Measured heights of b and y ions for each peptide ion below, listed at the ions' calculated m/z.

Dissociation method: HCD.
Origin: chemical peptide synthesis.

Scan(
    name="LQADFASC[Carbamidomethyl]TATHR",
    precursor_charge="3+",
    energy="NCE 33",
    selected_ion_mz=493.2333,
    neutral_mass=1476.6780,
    ms2=[(175.119, 35, "y1"), (207.116, 7, "y3++"), (242.150, 46, "b2"), (293.159, 3, "y5++"), (312.178, 16, "y2"), (313.187, 7, "b3"), (373.174, 11, "y6++"), (413.226, 31, "y3"), (416.690, 22, "y7++"), (428.214, 4, "b4"), (452.209, 28, "y8++"), (484.263, 43, "y4"), (525.743, 25, "y9++"), (575.282, 12, "b5"), (583.256, 14, "y10++"), (585.310, 59, "y5"), (618.775, 30, "y11++"), (646.320, 5, "b6"), (682.804, 4, "y12++"), (745.341, 46, "y6"), (832.373, 100, "y7"), (903.410, 49, "y8"), (1050.479, 9, "y9"), (1165.505, 7, "y10"), (1166.515, 4, "b11")]
)

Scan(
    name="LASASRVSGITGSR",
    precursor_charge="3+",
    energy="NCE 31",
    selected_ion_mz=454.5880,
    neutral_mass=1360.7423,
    ms2=[(175.119, 3, "y1"), (185.128, 12, "b2"), (210.614, 1, "y4++"), (262.151, 1, "y2"), (272.160, 1, "b3"), (319.172, 2, "y3"), (420.220, 5, "y4"), (466.767, 1, "y9++"), (510.283, 6, "y10++"), (545.802, 9, "y11++"), (589.318, 100, "y12++"), (590.326, 21, "y6"), (594.323, 3, "b13++"), (624.836, 49, "y13++"), (677.358, 2, "y7"), (776.426, 2, "y8"), (829.453, 1, "b9")]
)

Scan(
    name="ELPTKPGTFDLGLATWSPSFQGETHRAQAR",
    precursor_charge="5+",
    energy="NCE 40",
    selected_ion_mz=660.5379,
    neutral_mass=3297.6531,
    ms2=[(175.119, 41, "y1"), (201.122, 22, "y5+++"), (243.134, 18, "b2"), (246.156, 4, "y2"), (301.180, 2, "y5++"), (369.710, 3, "y6++"), (374.215, 7, "y3"), (420.233, 12, "y7++"), (441.234, 2, "b4"), (445.252, 16, "y4"), (484.755, 3, "y8++"), (486.263, 2, "b9++"), (495.583, 14, "y13+++"), (513.265, 23, "y9++"), (577.295, 18, "y10++"), (600.319, 3, "b11++"), (628.830, 3, "b12++"), (650.829, 28, "y11++"), (694.345, 46, "y12++"), (738.412, 3, "y6"), (742.871, 100, "y13++"), (786.387, 48, "y14++"), (839.459, 5, "y7"), (879.427, 19, "y15++"), (929.951, 8, "y16++"), (956.496, 3, "b18++"), (965.469, 9, "y17++"), (1137.576, 3, "b21++")]
)

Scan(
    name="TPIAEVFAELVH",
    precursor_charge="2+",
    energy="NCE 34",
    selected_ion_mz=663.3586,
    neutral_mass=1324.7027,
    ms2=[(156.077, 100, "y1"), (199.108, 31, "b2"), (255.145, 25, "y2"), (312.192, 23, "b3"), (368.229, 12, "y3"), (383.229, 19, "b4"), (497.272, 7, "y4"), (512.271, 15, "b5"), (568.309, 11, "y5"), (611.340, 7, "b6"), (612.835, 6, "y11++"), (715.377, 17, "y6"), (758.408, 3, "b7"), (814.446, 10, "y7"), (829.445, 3, "b8"), (943.488, 9, "y8"), (958.488, 5, "b9"), (1014.525, 23, "y9"), (1071.572, 1, "b10"), (1127.609, 6, "y10")]
)

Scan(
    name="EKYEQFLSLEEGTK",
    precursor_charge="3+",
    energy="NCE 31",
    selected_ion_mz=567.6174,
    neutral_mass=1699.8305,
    ms2=[(147.113, 6, "y1"), (248.160, 3, "y2"), (258.145, 3, "b2"), (305.182, 12, "y3"), (338.679, 3, "y6++"), (339.658, 1, "b5++"), (413.193, 1, "b6++"), (434.225, 14, "y4"), (438.737, 1, "y8++"), (513.251, 1, "b8++"), (563.267, 27, "y5"), (676.351, 21, "y6"), (678.309, 9, "b5"), (763.383, 100, "y7"), (786.401, 1, "y13++"), (825.378, 17, "b6"), (876.467, 18, "y8"), (938.462, 1, "b7"), (1023.536, 4, "y9"), (1025.494, 1, "b8")]
)

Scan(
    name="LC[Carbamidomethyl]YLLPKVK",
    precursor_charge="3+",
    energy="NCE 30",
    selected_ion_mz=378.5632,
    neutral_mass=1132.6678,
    ms2=[(147.113, 11, "y1"), (236.168, 11, "y4++"), (246.181, 25, "y2"), (274.122, 37, "b2"), (292.710, 2, "y5++"), (374.276, 12, "y3"), (430.784, 1, "y7++"), (437.185, 59, "b3"), (471.329, 100, "y4"), (510.799, 4, "y8++"), (550.269, 6, "b4"), (584.413, 30, "y5"), (697.497, 26, "y6"), (860.560, 4, "y7")]
)

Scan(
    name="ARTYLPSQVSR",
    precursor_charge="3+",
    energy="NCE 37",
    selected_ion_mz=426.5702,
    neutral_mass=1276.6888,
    ms2=[(175.119, 32, "y1"), (181.113, 1, "y3++"), (228.146, 14, "b2"), (262.151, 26, "y2"), (303.174, 1, "b5++"), (329.193, 31, "b3"), (337.185, 7, "y6++"), (351.700, 1, "b6++"), (361.219, 36, "y3"), (489.278, 34, "y4"), (492.257, 100, "b4"), (576.310, 71, "y5"), (605.341, 64, "b5"), (673.363, 44, "y6"), (789.425, 2, "b7"), (917.484, 1, "b8")]
)

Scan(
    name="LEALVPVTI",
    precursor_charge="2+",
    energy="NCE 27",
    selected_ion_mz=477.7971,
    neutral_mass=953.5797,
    ms2=[(132.102, 17, "y1"), (243.134, 100, "b2"), (712.460, 94, "y7"), (823.492, 10, "b8"), (841.503, 40, "y8")]
)

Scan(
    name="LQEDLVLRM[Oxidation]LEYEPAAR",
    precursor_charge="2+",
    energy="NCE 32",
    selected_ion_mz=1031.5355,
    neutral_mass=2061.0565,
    ms2=[(175.119, 31, "y1"), (242.150, 9, "b2"), (246.156, 3, "y2"), (414.246, 100, "y4"), (486.219, 5, "b4"), (599.304, 4, "b5"), (698.372, 3, "b6"), (706.352, 34, "y6"), (788.929, 68, "y13++"), (835.394, 4, "y7"), (846.443, 20, "y14++"), (948.479, 5, "y8"), (967.557, 4, "b8"), (1095.514, 5, "y9"), (1356.719, 11, "b11"), (1648.825, 10, "b13")]
)

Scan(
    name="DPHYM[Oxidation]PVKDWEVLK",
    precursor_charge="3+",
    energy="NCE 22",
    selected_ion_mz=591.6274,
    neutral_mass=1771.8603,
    ms2=[(147.113, 38, "y1"), (213.087, 17, "b2"), (260.197, 15, "y2"), (350.146, 16, "b3"), (359.265, 14, "y3"), (379.152, 5, "b6++"), (428.687, 6, "b7++"), (459.258, 9, "y7++"), (492.734, 10, "b8++"), (513.209, 5, "b4"), (550.247, 23, "b9++"), (557.319, 6, "y9++"), (630.836, 15, "y10++"), (660.245, 18, "b5"), (674.387, 16, "y5"), (707.808, 16, "b11++"), (712.368, 87, "y11++"), (757.343, 27, "b12++"), (780.898, 100, "y12++"), (789.414, 21, "y6"), (813.885, 21, "b13++"), (856.366, 9, "b7"), (917.509, 28, "y7")]
)

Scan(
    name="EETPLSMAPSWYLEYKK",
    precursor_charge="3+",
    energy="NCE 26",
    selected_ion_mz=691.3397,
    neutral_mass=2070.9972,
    ms2=[(147.113, 7, "y1"), (259.092, 25, "b2"), (275.208, 2, "y2"), (360.140, 8, "b3"), (438.271, 7, "y3"), (567.314, 4, "y4"), (607.316, 34, "y9++"), (642.835, 19, "y10++"), (680.398, 10, "y5"), (708.355, 18, "y11++"), (751.871, 58, "y12++"), (808.413, 21, "y13++"), (843.461, 11, "y6"), (856.939, 100, "y14++"), (907.463, 24, "y15++"), (1213.625, 33, "y9"), (1284.662, 9, "y10"), (1502.735, 2, "y12")]
)

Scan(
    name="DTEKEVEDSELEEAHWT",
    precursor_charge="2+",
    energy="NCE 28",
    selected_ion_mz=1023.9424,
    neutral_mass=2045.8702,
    ms2=[(217.082, 6, "b2"), (306.145, 15, "y2"), (346.124, 11, "b3"), (443.204, 40, "y3"), (474.219, 14, "b4"), (514.241, 21, "y4"), (603.262, 51, "b5"), (643.283, 22, "y5"), (702.330, 44, "b6"), (767.326, 8, "b13++"), (772.326, 15, "y6"), (831.373, 21, "b7"), (851.384, 34, "y14++"), (871.374, 100, "b15++"), (885.410, 17, "y7"), (915.905, 13, "y15++"), (946.400, 23, "b8"), (964.413, 53, "b16++"), (966.429, 17, "y16++"), (1014.453, 19, "y8"), (1101.485, 25, "y9"), (1162.475, 8, "b10"), (1216.512, 25, "y10"), (1345.554, 28, "y11"), (1444.623, 12, "y12"), (1573.665, 6, "y13"), (1604.681, 5, "b14")]
)

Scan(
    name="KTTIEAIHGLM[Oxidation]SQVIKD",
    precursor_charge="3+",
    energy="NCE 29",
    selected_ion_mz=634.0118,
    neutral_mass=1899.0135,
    ms2=[(134.045, 38, "y1"), (230.150, 18, "b2"), (262.140, 100, "y2"), (375.224, 23, "y3"), (447.756, 11, "b8++"), (476.267, 28, "b9++"), (572.295, 35, "y10++"), (606.326, 42, "b11++"), (664.356, 14, "y12++"), (713.872, 76, "b13++"), (728.877, 15, "y13++"), (757.445, 18, "b7"), (763.406, 84, "b14++"), (819.948, 26, "b15++"), (835.943, 44, "y15++"), (836.418, 42, "y7"), (886.467, 73, "y16++"), (1006.524, 48, "y9"), (1143.583, 21, "y10")]
)

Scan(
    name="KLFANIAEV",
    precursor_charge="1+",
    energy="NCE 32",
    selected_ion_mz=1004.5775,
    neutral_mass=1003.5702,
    ms2=[(118.086, 4, "y1"), (242.186, 6, "b2"), (318.166, 5, "y3"), (389.255, 21, "b3"), (460.292, 51, "b4"), (574.335, 36, "b5"), (687.419, 100, "b6"), (758.456, 54, "b7"), (887.499, 54, "b8")]
)